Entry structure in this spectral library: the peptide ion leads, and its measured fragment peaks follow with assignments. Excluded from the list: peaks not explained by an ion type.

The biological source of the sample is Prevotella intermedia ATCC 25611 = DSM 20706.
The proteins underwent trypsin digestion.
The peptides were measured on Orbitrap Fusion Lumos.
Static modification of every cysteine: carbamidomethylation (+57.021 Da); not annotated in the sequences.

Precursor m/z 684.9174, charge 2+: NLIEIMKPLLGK
129.102 (205) [y1-H2O]
130.086 (116) [y1-NH3]
147.112 (128) [y1]
200.139 (999) [a2]
204.135 (230) [y2]
228.134 (733) [b2]
243.133 (173) [int. IE]
300.192 (180) [y3-NH3]
341.219 (300) [b3]
470.261 (243) [b4]
527.355 (611) [y5]
571.356 (314) [y10²⁺]
786.491 (284) [y7]
899.576 (361) [y8]
1028.615 (730) [y9]
1141.700 (476) [y10]
Probability correct: 0.99